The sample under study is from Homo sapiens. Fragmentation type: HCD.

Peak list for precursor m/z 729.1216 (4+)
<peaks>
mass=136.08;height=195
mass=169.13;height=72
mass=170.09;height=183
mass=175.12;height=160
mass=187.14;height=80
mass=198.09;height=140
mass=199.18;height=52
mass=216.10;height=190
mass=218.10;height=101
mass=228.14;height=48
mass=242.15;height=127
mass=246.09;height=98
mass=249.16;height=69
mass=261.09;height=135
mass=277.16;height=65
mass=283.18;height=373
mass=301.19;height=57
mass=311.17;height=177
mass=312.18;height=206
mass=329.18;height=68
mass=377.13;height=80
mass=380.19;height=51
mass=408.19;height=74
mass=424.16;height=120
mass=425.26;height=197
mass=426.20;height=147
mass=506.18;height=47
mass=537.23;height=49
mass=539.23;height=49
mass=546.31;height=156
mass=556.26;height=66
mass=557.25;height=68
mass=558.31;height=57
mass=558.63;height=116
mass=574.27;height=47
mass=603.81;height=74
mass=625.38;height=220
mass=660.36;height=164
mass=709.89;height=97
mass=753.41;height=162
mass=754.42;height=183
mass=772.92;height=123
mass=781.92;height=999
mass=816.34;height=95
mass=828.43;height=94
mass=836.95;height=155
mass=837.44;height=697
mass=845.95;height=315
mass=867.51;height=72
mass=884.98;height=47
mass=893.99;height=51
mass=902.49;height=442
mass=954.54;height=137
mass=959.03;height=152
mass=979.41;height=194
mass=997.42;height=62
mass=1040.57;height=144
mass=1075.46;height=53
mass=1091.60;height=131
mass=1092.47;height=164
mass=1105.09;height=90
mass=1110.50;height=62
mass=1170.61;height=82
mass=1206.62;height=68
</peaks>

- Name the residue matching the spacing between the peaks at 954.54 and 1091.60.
  The separation is 137.06, consistent with histidine (H) at residue mass 137.06.

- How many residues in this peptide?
  26 residues.

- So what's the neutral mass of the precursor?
  Neutral mass = 4 × (m/z − 1.00728) = 2912.457 Da.

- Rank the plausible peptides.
  GGTINMMEYLLQGSVLDHSLESLIHR
Est. probability: 0.99

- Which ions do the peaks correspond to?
  136.08 [imm. Y]; 175.12 [y1]; 198.09 [b3-H2O]; 216.10 [b3]; 218.10 [int(NM-CO)]; 228.14 [int(IN)]; 242.15 [int(LQ)]; 246.09 [int(NM)]; 249.16 [int(YL-CO)]; 261.09 [int(ME)]; 277.16 [int(YL)]; 301.19 [a4]; 311.17 [b4-H2O]; 312.18 [y2]; 329.18 [b4]; 377.13 [int(NMM)]; 424.16 [int(MEY)]; 425.26 [y3]; 426.20 [b5-NH3]; 506.18 [int(NMME)]; 546.31 [y9++]; 556.26 [b6-H2O]; 557.25 [b6-NH3]; 574.27 [b6]; 603.81 [y10++]; 625.38 [y5]; 660.36 [y11++]; 709.89 [y12++]; 753.41 [y13++]; 754.42 [y6]; 772.92 [y14-H2O++]; 781.92 [y14++]; 816.34 [b8-H2O]; 836.95 [y15-H2O++]; 837.44 [y15-NH3++]; 845.95 [y15++]; 867.51 [y7]; 893.99 [y16-NH3++]; 902.49 [y16++]; 954.54 [y8]; 959.03 [y17++]; 979.41 [b9-H2O]; 997.42 [b9]; 1040.57 [y18++]; 1091.60 [y9]; 1105.09 [y19++]; 1110.50 [b10]; 1170.61 [y20++]; 1206.62 [y10]